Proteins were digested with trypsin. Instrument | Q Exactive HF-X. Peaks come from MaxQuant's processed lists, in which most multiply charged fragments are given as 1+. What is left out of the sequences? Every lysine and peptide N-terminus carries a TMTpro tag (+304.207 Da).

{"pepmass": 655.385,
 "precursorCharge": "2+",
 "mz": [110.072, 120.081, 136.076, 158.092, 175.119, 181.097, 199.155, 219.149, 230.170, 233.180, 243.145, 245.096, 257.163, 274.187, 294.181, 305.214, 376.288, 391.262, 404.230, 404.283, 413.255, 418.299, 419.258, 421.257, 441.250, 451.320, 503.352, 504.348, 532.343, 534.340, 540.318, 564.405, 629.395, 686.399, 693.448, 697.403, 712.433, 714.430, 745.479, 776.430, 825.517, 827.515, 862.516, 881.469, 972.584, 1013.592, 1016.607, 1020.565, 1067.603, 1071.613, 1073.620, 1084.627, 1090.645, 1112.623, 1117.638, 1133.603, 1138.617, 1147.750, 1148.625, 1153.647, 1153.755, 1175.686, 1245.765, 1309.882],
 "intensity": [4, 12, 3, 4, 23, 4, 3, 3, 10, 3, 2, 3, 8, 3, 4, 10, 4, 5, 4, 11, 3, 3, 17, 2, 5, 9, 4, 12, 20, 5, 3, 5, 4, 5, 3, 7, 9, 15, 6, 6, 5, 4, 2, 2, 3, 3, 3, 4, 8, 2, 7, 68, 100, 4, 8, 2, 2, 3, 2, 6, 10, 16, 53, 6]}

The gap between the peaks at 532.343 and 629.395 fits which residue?
Taking the difference yields 97.052, in agreement with proline (P), residue mass 97.053.

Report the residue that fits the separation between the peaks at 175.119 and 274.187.
Gap 99.068: valine (V), residue mass 99.068.

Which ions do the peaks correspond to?
175.119 (y1) | 274.187 (y2) | 421.257 (y3) | 534.340 (y4) | 419.258 (b1) | 532.343 (b2) | 629.395 (b3) | 776.430 (b4) | 158.092 (y1-NH3) | 257.163 (y2-NH3) | 404.230 (y3-NH3) | 714.430 (y6-CH4SO) | 827.515 (y7-CH4SO) | 712.433 (b4-CH4SO) | 825.517 (b5-CH4SO) | 972.584 (b6-CH4SO) | 1117.638 (b7-H2O) | 391.262 (a1) | 504.348 (a2) | 120.081 (immonium F) | 305.214 (whole tag)

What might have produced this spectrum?
NIPM(+15.99)LFVR (prob. 99%)

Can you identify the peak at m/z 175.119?
At m/z 175.119: y1, corresponding to the last residue (R), charge 1+.

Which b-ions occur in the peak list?
b1, b2, b3 and b4.